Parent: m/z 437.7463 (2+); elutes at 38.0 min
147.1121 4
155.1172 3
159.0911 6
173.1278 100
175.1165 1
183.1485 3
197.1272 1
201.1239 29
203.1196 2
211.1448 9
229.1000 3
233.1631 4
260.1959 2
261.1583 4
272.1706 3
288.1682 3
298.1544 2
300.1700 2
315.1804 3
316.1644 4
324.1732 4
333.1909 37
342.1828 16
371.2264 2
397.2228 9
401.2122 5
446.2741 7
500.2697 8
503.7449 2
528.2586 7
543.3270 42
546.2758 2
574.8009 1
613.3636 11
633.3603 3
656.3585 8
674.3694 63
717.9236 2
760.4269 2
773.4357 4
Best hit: TVMPLWK, 0.99
Modified residues: none; Chemical formula: C42H67N9O9S; Precursor mass error: -0.2 ppm; Explained intensity: 83%; Bonds covered: 6 of 6; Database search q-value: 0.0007; Order not shown by the fragments: none
Peak assignments: 147.1121 y_1, 333.1909 y_2, 446.2741 y_3, 543.3270 y_4, 272.1706 y_4(2+), 674.3694 y_5, 773.4357 y_6, 201.1239 b_2, 315.1804 y_2-H2O, 316.1644 y_2-NH3, 173.1278 a_2, 183.1485 internal PL-CO, 211.1448 internal PL, 229.1000 internal MP, 300.1700 internal LW, 342.1828 internal MPL, 397.2228 internal PLW, 528.2586 internal MPLW, 159.0911 immonium W

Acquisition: Sample species: Arabidopsis thaliana. The peptides result from digestion with trypsin. The spectra were recorded on Q Exactive.